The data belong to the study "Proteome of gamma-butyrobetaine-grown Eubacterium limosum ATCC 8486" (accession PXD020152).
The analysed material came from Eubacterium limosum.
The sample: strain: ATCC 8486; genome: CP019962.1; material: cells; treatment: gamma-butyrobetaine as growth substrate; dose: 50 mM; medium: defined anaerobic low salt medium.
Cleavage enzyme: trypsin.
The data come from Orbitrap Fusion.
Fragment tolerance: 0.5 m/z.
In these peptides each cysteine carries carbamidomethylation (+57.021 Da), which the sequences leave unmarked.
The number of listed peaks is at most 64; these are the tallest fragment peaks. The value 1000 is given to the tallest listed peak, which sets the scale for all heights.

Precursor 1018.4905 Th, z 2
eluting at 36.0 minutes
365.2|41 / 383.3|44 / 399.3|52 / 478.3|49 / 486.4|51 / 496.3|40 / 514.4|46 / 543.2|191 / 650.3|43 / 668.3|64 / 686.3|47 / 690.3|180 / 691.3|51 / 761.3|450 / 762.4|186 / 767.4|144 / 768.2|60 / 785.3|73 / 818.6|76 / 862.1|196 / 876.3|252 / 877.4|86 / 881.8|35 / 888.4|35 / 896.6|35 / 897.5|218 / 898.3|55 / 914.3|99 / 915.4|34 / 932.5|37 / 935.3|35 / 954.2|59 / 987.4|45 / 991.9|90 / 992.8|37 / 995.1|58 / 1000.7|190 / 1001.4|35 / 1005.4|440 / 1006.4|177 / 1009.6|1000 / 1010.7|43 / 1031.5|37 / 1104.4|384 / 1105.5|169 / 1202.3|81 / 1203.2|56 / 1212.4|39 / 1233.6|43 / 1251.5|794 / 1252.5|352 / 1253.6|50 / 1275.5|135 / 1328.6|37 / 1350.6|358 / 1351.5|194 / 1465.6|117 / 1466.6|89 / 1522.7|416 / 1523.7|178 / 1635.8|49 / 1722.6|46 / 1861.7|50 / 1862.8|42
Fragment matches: 383.3 = b4-18, 399.3 = y3, 496.3 = b5-18, 514.4 = b5, 543.2 = y5, 668.3 = b7-18, 686.3 = b7, 690.3 = y6, 691.3 = y6 iso1, 761.3 = y7, 762.4 = y7 iso1, 767.4 = b8-18, 768.2 = b8-18 iso1, 785.3 = b8, 818.6 = y15^2, 862.1 = y16^2, 876.3 = y8, 877.4 = y8 iso1, 888.4 = y17-18^2, 897.5 = y17^2, 914.3 = b9-18, 932.5 = b9, 987.4 = y9-18, 1005.4 = y9, 1006.4 = y9 iso1, 1009.6 = parent-18^2, 1031.5 = b10, 1104.4 = y10, 1105.5 = y10 iso1, 1233.6 = y11-18, 1251.5 = y11, 1252.5 = y11 iso1, 1275.5 = b12, 1328.6 = b13-18, 1350.6 = y12, 1351.5 = y12 iso1, 1465.6 = y13, 1466.6 = y13 iso1, 1522.7 = y14, 1523.7 = y14 iso1, 1635.8 = y15, 1861.7 = b18, 1862.8 = b18 iso1
Ranked matches:
1) ELASLGDVFVEDAFGSSHR - 99%
Chemical formula: C89H134N24O31 | Error: +0.9 ppm | Intensity explained: 87% | Cleavages seen: 15 of 18 | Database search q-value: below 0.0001 | Residues whose order the peaks leave open: E1-L2, G15-S16, S17-H18